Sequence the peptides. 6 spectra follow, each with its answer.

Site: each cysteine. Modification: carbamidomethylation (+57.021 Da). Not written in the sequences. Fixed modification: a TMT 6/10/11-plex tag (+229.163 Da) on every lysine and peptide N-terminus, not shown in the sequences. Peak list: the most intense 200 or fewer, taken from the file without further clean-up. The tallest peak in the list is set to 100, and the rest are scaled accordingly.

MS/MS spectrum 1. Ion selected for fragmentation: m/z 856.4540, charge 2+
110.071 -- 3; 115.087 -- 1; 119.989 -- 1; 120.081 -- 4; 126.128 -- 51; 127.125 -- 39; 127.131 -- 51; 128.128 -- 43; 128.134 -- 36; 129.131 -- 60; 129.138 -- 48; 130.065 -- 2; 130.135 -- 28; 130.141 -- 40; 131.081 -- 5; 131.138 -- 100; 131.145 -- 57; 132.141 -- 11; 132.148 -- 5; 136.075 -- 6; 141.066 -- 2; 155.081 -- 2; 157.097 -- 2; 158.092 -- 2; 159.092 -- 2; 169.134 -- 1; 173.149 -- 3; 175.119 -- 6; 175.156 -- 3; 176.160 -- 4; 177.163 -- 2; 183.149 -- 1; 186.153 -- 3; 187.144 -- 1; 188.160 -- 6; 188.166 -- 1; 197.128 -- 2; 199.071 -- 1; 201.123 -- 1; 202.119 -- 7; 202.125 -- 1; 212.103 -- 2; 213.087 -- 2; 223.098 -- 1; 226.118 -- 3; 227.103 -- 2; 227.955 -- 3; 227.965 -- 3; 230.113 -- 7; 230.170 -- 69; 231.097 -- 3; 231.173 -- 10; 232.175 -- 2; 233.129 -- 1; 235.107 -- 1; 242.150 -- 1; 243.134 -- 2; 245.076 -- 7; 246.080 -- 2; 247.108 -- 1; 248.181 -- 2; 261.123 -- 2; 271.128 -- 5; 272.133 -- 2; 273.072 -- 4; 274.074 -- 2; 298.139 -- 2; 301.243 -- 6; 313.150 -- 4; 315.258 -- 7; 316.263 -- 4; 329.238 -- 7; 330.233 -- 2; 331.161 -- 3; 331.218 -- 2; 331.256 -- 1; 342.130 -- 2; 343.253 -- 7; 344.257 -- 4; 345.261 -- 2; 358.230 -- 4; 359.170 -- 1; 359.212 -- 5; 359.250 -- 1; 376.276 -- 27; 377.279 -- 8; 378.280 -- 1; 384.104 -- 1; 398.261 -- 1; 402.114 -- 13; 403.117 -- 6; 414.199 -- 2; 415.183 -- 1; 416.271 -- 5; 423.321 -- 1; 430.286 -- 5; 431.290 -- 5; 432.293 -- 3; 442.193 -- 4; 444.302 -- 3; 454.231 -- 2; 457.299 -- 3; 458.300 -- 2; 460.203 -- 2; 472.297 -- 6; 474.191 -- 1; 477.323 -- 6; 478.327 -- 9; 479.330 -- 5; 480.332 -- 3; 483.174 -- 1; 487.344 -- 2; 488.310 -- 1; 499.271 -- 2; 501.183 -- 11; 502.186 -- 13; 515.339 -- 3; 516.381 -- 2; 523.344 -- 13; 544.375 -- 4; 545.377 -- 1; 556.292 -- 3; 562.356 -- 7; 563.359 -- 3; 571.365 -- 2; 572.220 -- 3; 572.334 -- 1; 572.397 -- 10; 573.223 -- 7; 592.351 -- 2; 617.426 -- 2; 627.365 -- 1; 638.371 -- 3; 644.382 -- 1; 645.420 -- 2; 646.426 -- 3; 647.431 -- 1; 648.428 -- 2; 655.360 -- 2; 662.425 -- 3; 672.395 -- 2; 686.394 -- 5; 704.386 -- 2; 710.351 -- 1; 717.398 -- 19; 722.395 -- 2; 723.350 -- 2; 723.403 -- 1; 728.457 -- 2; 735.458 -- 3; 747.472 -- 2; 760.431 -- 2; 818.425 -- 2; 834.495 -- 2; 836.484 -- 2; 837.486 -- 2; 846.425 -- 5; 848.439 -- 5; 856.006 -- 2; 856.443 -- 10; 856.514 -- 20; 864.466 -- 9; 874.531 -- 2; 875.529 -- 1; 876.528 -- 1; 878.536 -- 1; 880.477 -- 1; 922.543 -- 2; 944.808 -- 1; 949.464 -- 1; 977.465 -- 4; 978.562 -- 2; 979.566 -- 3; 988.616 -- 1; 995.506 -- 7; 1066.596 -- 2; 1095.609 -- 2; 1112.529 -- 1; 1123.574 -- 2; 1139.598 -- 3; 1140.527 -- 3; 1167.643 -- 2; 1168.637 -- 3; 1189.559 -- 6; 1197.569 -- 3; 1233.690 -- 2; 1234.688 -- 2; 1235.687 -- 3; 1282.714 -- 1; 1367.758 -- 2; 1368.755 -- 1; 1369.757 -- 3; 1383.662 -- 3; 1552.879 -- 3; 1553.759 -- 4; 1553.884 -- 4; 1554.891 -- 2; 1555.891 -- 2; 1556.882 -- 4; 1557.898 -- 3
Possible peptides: {"VSVSDMPEDFK": "99%"}
Mods: only the fixed ones
Mass error: +1.8 ppm
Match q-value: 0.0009
Peak identities:
120.081	immonium F
126.128	reporter
127.125	reporter
127.131	reporter
128.128	reporter
128.134	reporter
129.131	reporter
129.138	reporter
130.135	reporter
130.141	reporter
131.138	reporter
131.145	reporter
132.141	reporter M+1
132.148	reporter M+1
230.170	tag ion
231.173	tag ion M+1
232.175	tag ion M+2
301.243	a1
329.238	b1
342.130	PED internal
359.250	y1-17
376.276	y1
377.279	y1 M+1
378.280	y1 M+2
398.261	b2-18
416.271	b2
487.344	a3
515.339	b3
523.344	y2
638.371	y3
717.398	b5
848.439	b6
864.466	y5
995.506	y6
1189.559	b9
1197.569	y8
1383.662	y10

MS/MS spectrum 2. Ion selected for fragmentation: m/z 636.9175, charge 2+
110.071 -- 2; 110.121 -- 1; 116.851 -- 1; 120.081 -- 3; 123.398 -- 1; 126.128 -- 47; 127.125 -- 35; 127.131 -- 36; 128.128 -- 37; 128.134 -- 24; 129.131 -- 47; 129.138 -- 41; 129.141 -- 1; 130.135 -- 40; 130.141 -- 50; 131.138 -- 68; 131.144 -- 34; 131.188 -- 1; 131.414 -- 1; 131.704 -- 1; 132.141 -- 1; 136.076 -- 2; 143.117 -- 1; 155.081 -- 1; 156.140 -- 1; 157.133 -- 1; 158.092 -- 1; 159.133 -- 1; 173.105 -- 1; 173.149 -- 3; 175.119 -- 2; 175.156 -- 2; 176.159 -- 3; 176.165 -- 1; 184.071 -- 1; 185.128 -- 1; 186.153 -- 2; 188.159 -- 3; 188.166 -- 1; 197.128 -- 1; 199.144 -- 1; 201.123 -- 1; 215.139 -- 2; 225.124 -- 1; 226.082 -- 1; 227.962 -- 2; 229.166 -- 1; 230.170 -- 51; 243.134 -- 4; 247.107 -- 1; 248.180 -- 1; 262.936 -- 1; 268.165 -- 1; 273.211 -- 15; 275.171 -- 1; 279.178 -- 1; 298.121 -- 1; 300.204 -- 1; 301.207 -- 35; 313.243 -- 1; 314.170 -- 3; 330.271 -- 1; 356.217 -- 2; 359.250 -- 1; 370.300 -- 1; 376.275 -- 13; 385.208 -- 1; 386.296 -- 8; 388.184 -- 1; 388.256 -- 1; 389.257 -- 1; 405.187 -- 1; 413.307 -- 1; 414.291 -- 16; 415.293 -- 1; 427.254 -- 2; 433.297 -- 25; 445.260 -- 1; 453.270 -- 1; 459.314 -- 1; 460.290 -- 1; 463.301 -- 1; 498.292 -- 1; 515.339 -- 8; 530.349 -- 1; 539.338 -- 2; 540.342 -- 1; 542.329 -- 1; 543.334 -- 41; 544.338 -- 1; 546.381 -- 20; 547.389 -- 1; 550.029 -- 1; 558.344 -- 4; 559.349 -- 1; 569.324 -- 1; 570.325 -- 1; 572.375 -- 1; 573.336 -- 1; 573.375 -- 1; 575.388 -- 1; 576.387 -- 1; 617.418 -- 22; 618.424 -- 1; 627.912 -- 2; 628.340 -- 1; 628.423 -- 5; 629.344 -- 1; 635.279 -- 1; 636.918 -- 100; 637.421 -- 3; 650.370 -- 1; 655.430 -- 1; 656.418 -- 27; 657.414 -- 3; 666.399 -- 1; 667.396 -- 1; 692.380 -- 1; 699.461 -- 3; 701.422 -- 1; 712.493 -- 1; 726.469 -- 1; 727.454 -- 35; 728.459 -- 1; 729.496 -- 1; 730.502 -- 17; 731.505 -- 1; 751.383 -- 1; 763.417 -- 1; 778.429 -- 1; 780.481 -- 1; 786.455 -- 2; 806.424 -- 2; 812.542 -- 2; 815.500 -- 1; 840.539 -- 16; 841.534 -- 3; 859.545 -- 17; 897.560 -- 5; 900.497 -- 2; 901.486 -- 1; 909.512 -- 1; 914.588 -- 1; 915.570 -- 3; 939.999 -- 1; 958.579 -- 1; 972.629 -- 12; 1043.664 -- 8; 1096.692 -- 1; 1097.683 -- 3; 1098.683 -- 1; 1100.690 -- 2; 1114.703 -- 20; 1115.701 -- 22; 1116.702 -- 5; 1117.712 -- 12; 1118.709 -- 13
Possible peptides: {"AIELALGK": "99%"}
Mods: only the fixed ones
Mass error: -1.1 ppm
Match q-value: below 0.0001
Peak identities:
126.128	reporter
127.125	reporter
127.131	reporter
128.128	reporter
128.134	reporter
129.131	reporter
129.138	reporter
129.141	reporter
130.135	reporter
130.141	reporter
131.138	reporter
131.144	reporter
157.133	LA-28 internal
185.128	LA internal
215.139	IE-28 internal
225.124	IE-18 internal
230.170	tag ion
243.134	IE internal
273.211	a1
301.207	b1
314.170	ELA internal
356.217	IEL internal
359.250	y1-17
376.275	y1
386.296	a2
414.291	b2
415.293	b2 M+1
427.254	IELA internal
433.297	y2
515.339	a3
543.334	b3
544.338	b3 M+1
546.381	y3
547.389	y3 M+1
617.418	y4
618.424	y4 M+1
627.912	precursor-18(2+)
628.423	a4
636.918	precursor(2+)
637.421	precursor(2+) M+1
656.418	b4
699.461	a5
727.454	b5
728.459	b5 M+1
730.502	y5
731.505	y5 M+1
812.542	a6
840.539	b6
841.534	b6 M+1
859.545	y6
897.560	b7
972.629	y7

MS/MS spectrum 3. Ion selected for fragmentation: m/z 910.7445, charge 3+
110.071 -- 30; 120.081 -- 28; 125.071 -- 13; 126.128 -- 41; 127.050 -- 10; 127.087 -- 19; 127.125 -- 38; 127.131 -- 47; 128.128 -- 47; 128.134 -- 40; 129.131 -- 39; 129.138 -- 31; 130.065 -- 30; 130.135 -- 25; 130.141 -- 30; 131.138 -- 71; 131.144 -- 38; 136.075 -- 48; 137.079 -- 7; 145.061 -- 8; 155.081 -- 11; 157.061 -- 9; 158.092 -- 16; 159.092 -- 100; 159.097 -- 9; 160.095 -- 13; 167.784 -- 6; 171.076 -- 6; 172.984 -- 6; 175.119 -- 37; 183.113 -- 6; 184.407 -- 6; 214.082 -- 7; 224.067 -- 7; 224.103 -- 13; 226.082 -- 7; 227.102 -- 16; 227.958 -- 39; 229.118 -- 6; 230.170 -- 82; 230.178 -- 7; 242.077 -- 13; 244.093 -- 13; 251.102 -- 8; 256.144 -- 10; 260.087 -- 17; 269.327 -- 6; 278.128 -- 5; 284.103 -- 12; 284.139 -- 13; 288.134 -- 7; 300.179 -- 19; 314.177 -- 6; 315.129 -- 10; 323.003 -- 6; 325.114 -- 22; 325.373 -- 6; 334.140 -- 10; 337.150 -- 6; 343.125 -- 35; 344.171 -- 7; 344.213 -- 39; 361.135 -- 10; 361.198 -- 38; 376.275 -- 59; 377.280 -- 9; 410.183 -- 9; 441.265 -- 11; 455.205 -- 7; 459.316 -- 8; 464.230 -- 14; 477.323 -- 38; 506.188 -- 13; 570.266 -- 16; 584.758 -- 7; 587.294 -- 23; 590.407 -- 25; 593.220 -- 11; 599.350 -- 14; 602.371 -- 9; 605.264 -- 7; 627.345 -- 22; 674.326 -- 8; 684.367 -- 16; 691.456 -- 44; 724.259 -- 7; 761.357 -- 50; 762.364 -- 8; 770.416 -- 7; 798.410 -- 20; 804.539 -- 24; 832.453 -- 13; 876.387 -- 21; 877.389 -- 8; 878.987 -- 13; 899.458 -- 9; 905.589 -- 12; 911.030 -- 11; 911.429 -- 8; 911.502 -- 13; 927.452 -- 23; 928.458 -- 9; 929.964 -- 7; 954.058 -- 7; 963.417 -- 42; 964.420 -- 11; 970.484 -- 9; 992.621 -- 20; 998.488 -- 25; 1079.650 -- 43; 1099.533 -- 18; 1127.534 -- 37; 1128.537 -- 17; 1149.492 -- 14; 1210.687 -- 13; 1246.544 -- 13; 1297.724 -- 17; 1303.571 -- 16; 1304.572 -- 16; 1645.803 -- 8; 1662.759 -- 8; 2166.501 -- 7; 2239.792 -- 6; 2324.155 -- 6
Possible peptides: {"NPWGNEAEWNGPWSDSSPEWR": "99%"}
Mods: only the fixed ones
Mass error: +0.7 ppm
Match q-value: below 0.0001
Taxon: Drosophila melanogaster
Peak identities:
126.128	reporter
127.125	reporter
127.131	reporter
128.128	reporter
128.134	reporter
129.131	reporter
129.138	reporter
130.135	reporter
130.141	reporter
131.138	reporter
131.144	reporter
158.092	y1-17
159.092	immonium W
160.095	immonium W M+1
175.119	y1
230.170	tag ion
315.129	NEA internal
344.171	y2-17
344.213	b1
361.198	y2
441.265	b2
455.205	PWGN internal
570.266	y4-17
587.294	y4
599.350	a3
627.345	b3
674.326	y5
684.367	b4
761.357	y6
762.364	y6 M+1
770.416	a5
798.410	b5
876.387	y7
877.389	y7 M+1
899.458	a6
927.452	b6
928.458	b6 M+1
963.417	y8
964.420	y8 M+1
998.488	b7
1099.533	a8
1127.534	b8
1128.537	b8 M+1
1149.492	y9
1246.544	y10
1303.571	y11
1304.572	y11 M+1

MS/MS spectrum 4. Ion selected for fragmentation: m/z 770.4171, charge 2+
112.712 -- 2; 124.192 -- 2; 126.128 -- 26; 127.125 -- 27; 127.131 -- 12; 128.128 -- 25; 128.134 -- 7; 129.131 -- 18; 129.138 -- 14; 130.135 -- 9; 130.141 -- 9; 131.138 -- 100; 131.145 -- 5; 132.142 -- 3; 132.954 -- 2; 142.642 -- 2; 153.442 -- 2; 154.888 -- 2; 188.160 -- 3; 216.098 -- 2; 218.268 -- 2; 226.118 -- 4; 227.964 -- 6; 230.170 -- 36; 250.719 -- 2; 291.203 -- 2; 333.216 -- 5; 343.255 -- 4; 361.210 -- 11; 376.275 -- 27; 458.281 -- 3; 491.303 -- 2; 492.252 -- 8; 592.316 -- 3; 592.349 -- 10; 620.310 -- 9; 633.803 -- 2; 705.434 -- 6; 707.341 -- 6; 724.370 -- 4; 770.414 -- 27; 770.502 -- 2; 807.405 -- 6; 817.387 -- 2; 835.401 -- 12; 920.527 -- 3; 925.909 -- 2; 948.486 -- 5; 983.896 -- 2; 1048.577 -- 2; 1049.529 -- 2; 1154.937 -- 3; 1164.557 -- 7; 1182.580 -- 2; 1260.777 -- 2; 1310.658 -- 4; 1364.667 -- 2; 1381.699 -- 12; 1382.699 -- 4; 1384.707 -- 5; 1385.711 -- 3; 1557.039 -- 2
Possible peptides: {"MMQSQITDK": "99%"}
Mods: only the fixed ones
Mass error: -0.4 ppm
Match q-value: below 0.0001
Taxon: Drosophila melanogaster
Peak identities:
126.128	reporter
127.125	reporter
127.131	reporter
128.128	reporter
128.134	reporter
129.131	reporter
129.138	reporter
130.135	reporter
130.141	reporter
131.138	reporter
131.145	reporter
132.142	reporter M+1
216.098	QS internal
230.170	tag ion
333.216	a1
361.210	b1
376.275	y1
491.303	y2
492.252	b2
592.316	a3
592.349	y3
620.310	b3
705.434	y4
707.341	b4
770.414	precursor(2+)
807.405	a5
817.387	b5-18
835.401	b5
920.527	y6
948.486	b6
1048.577	y7
1049.529	b7
1164.557	b8

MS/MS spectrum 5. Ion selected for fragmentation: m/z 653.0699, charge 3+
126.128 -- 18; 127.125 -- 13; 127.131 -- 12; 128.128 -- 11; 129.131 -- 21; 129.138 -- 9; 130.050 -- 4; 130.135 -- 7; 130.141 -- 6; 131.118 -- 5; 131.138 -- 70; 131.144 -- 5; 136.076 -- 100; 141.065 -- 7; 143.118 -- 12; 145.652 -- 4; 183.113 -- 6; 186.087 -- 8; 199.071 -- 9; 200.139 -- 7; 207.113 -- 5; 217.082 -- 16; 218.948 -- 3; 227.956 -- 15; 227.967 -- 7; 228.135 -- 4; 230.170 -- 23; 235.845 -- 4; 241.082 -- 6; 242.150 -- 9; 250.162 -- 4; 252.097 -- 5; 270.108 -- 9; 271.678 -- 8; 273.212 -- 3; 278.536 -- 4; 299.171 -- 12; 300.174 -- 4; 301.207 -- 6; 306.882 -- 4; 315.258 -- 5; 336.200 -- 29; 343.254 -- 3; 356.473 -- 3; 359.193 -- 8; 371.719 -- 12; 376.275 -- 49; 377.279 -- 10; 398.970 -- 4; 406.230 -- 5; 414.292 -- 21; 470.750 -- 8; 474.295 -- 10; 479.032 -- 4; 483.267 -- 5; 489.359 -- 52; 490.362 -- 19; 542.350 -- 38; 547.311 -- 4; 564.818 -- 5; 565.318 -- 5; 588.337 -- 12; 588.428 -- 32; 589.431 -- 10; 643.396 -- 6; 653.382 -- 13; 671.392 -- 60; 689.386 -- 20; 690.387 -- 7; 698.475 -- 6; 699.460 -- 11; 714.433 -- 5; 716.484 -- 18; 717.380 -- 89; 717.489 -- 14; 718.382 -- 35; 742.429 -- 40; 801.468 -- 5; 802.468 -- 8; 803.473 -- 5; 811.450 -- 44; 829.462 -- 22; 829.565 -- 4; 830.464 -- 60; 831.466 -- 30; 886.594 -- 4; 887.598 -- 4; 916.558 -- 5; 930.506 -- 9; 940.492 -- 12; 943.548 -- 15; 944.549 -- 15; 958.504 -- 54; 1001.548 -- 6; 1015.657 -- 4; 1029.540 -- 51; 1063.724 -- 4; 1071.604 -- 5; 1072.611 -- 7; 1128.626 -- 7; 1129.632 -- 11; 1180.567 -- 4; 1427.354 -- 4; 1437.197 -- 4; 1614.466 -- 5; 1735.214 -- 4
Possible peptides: {"LMNEIIQGIQVIK": "99%"}
Mods: only the fixed ones
Mass error: +1.6 ppm
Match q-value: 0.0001
Taxon: Drosophila melanogaster
Peak identities:
126.128	reporter
127.125	reporter
127.131	reporter
128.128	reporter
129.131	reporter
129.138	reporter
130.135	reporter
130.141	reporter
131.138	reporter
131.144	reporter
230.170	tag ion
299.171	IQG internal
300.174	IQG internal M+1
315.258	a1
343.254	b1
376.275	y1
377.279	y1 M+1
474.295	b2
489.359	y2
490.362	y2 M+1
588.337	b3
588.428	y3
589.431	y3 M+1
689.386	a4
690.387	a4 M+1
698.475	y4-18
699.460	y4-17
716.484	y4
717.380	b4
717.489	y4 M+1
718.382	b4 M+1
802.468	a5
803.473	a5 M+1
829.565	y5
830.464	b5
831.466	b5 M+1
886.594	y6
887.598	y6 M+1
943.548	b6
944.549	b6 M+1
1071.604	b7
1128.626	b8

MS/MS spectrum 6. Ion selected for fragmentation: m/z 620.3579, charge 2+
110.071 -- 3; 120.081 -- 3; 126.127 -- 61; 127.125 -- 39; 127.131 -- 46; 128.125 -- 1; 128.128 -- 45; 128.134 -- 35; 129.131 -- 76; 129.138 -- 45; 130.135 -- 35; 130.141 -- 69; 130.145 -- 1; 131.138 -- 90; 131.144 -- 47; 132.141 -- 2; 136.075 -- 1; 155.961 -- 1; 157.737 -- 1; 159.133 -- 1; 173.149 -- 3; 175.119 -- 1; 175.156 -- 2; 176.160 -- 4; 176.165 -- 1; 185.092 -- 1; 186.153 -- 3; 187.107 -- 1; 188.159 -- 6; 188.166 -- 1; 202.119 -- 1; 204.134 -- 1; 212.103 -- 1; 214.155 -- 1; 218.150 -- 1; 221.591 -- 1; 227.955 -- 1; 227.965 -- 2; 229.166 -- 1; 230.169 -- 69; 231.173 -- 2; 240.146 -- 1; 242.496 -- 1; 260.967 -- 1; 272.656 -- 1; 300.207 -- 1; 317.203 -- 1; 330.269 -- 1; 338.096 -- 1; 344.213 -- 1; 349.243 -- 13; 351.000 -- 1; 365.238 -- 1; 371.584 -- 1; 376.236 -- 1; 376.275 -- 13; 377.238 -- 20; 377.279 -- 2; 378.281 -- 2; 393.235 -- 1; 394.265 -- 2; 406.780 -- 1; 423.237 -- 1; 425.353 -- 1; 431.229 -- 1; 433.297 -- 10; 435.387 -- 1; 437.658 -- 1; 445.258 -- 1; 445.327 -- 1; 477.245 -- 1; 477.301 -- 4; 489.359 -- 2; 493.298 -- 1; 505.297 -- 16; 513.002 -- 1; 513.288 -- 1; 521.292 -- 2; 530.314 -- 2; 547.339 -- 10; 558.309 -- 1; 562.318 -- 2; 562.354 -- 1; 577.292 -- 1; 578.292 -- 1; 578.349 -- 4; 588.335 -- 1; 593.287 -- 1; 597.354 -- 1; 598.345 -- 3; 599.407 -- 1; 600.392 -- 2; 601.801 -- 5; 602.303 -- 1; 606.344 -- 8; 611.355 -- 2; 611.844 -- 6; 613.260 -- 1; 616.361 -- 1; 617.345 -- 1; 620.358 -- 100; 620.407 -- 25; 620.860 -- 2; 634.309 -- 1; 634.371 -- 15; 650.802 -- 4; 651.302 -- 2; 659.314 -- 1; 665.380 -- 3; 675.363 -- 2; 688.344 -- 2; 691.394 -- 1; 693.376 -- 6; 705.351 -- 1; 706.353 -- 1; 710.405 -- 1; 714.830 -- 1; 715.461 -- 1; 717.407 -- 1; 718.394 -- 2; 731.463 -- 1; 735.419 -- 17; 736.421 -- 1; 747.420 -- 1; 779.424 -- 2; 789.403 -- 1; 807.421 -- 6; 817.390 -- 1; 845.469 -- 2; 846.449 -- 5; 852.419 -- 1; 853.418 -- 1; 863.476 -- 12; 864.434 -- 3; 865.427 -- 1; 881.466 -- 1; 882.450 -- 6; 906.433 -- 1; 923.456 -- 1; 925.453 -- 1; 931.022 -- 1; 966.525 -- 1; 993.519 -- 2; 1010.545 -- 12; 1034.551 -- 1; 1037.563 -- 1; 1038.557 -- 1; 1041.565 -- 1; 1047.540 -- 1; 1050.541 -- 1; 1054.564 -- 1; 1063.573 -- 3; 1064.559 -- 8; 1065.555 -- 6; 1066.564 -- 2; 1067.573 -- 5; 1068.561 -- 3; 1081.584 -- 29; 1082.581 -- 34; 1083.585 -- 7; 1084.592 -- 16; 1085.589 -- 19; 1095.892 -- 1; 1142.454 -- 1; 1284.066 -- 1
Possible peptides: {"FQTSNGK": "99%"}
Mods: only the fixed ones
Mass error: -1.0 ppm
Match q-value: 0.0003
Taxon: Drosophila melanogaster
Peak identities:
120.081	immonium F
126.127	reporter
127.125	reporter
127.131	reporter
128.125	reporter
128.128	reporter
128.134	reporter
129.131	reporter
129.138	reporter
130.135	reporter
130.141	reporter
130.145	reporter
131.138	reporter
131.144	reporter
132.141	reporter M+1
230.169	tag ion
231.173	tag ion M+1
349.243	a1
376.275	y1
377.238	b1
377.279	y1 M+1
423.237	y6-18(2+)
433.297	y2
477.301	a2
505.297	b2
530.314	y3-17
547.339	y3
578.349	a3
588.335	b3-18
606.344	b3
611.355	precursor-18(2+)
611.844	precursor-17(2+)
616.361	y4-18
617.345	y4-17
620.358	precursor(2+)
620.860	precursor(2+) M+1
634.371	y4
665.380	a4
675.363	b4-18
693.376	b4
717.407	y5-18
718.394	y5-17
735.419	y5
736.421	y5 M+1
779.424	a5
789.403	b5-18
807.421	b5
845.469	y6-18
846.449	y6-17
863.476	y6
864.434	b6

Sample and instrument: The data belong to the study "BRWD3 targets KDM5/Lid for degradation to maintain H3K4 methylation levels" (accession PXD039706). The biological source of the sample is Drosophila melanogaster. Conditions of this sample: material: embryos; time: 18-24 h after egg laying; extract: anti-HA immunoprecipitation; mixed conditions: BRWD3-HA IP and Oregon-R control IP, 3 replicates each. Protein digestion was performed with trypsin. Instrument: Orbitrap Fusion (fragmentation by HCD).